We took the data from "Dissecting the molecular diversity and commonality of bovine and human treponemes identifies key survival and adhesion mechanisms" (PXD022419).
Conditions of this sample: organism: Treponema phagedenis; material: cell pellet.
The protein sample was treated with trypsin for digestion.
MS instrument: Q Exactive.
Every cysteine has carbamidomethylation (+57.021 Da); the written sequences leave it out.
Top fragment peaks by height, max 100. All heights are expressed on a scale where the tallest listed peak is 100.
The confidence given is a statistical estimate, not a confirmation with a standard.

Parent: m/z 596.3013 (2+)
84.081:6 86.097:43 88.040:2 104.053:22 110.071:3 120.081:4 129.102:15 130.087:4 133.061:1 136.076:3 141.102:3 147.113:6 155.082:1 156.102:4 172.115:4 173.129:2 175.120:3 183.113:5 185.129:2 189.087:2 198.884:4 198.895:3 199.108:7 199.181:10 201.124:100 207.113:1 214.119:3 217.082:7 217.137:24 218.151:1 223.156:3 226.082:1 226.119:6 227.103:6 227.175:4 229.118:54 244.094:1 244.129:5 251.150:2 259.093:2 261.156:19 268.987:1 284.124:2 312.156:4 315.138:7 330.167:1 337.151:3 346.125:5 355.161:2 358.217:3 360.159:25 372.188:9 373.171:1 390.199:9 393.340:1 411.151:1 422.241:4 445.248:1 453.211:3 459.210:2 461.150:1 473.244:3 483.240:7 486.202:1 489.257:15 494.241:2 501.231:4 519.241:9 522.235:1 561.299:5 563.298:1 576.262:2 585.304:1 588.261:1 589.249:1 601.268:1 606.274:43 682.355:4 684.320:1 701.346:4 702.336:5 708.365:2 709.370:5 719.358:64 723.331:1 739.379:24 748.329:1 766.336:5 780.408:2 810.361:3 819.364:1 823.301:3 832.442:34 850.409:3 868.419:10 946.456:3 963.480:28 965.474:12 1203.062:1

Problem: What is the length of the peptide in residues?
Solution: Residues: 10.

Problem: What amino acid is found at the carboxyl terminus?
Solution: K, that is, lysine.

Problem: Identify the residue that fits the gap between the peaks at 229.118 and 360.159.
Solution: A difference of 131.041 is observed; it matches methionine (M), residue mass 131.040.

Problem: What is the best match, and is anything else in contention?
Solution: {"DIMILSEENK": "confident"}

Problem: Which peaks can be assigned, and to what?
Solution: 201.124 a2; 719.358 y6; 229.118 b2; 606.274 y5; 86.097 immonium L/I; 832.442 y7; 963.480 y8; 360.159 b3; 104.053 immonium M; 261.156 y2; 129.102 y1-H2O; 519.241 y4; 372.188 y3-H2O; 390.199 y3; 217.082 int. SE; 147.113 y1; 84.081 immonium K-NH3; 346.125 int. SEE; 244.129 y2-NH3; 702.336 y6-NH3; 701.346 y6-H2O; 312.156 int. LSE-H2O; 501.231 y4-H2O; 130.087 y1-NH3; 473.244 b4; 946.456 y8-NH3; 358.217 int. IMI; 88.040 a1; 259.093 int. EE; 459.210 int. LSEE; 189.087 int. SE-CO; 588.261 y5-H2O; 373.171 y3-NH3; 244.094 int. EN; 589.249 y5-NH3; 330.167 int. LSE; 445.248 a4; 226.082 int. EN-H2O
Likely also present: LLPEGPYGFAK/2 at m/z 596.33, with 218.151 y2; 227.175 b2; 422.241 y4; 585.304 y5; 682.355 y6; 739.379 y7; 868.419 y8; 965.474 y9